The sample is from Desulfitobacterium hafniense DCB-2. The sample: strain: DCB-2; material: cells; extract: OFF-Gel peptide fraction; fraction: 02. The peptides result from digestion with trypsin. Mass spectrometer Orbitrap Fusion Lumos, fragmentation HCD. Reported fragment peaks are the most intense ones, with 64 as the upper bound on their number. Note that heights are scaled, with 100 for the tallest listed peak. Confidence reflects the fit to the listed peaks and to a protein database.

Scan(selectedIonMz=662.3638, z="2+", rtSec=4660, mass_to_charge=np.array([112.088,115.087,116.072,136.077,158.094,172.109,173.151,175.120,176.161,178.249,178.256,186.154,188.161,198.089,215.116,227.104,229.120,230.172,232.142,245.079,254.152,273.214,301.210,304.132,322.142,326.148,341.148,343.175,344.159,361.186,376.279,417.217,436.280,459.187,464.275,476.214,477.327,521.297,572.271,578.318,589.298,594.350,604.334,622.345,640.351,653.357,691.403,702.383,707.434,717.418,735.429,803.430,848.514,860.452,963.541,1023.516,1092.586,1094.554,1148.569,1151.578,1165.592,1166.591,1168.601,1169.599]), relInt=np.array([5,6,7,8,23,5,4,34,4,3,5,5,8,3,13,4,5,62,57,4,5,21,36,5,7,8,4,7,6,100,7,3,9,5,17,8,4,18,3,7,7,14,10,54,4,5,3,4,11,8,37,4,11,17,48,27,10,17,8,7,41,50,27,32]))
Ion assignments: 175.120 y1 +R | 232.142 y2 +G | 361.186 y3 +E | 476.214 y4 +D | 589.298 y5 +L | 702.383 y6 +I | 803.430 y7 +T | 860.452 y8 +G | 1023.516 y9 +Y | 301.210 b1 +[TMT6plex]-A | 464.275 b2 +Y | 521.297 b3 +G | 622.345 b4 +T | 735.429 b5 +I | 848.514 b6 +L | 963.541 b7 +D | 1092.586 b8 +E | 158.094 y1-NH3 | 215.116 y2-NH3 | 343.175 y3-H2O | 344.159 y3-NH3 | 459.187 y4-NH3 | 572.271 y5-NH3 | 604.334 b4-H2O | 717.418 b5-H2O | 273.214 a1 | 436.280 a2 | 594.350 a4 | 707.434 a5 | 653.357 parent-H2O++ | 229.120 internal LD | 245.079 internal DE | 304.132 internal YGT-H2O | 322.142 internal YGT | 112.088 imm. R-NH3 | 136.077 imm. Y | 230.172 whole tag
Matches:
1. [TMT6plex]-AYGTILDEGR (high)
PTMs: a TMT 6/10/11-plex tag on the N-terminus
Theoretical neutral mass: 1322.7033 Da
Precursor error: +7.3 ppm
Share of listed intensity explained: 72%
From protein: Peptidase C39-like domain-containing protein (Dhaf_4029, B8FT23)
Species: Desulfitobacterium hafniense
Neutral mass: 1322.713 Da
Order not shown by the fragments: none